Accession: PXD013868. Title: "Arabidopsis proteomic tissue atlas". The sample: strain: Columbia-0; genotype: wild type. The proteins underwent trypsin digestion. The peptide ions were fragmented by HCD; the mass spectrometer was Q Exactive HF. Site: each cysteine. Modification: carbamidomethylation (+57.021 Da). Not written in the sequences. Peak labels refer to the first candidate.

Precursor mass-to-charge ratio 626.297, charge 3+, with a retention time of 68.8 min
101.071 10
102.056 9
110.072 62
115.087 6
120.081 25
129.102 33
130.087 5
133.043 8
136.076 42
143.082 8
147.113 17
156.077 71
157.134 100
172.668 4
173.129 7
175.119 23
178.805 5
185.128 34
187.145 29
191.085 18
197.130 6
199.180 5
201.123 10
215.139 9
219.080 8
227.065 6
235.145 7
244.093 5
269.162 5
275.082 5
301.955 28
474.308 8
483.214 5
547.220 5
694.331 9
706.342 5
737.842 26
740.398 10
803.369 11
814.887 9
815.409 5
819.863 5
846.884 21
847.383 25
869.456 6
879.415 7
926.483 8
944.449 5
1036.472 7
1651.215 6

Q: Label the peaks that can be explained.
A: y1 +R = 175.12 | y4 +SVL = 474.31 | y6 +HE = 740.40 | y7 +E = 869.46 | y11^2 = 694.33 | y12^2 +S = 737.84 | y13^2 +M = 803.37 | y14^2 +S = 846.88 | b2 +AI = 185.13 | y14-64^2 = 814.89 | a2 = 157.13 | E immonium = 102.06 | H immonium = 110.07 | y14^2 M+1 = 847.38

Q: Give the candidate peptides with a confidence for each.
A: {"AISMSLEM[Oxidation]EEHESVLR": 0.99}

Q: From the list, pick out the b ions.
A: b2.

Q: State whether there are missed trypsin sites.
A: Zero.

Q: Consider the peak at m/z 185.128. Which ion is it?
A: That's b2 at m/z 185.128, in other words the first 2 residues (AI), charge 1+.

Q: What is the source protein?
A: Plant UBX domain-containing protein 9 (PUX9, Q4V3D3), residues 239 to 254; the same sequence is also encoded elsewhere (other genes: 2).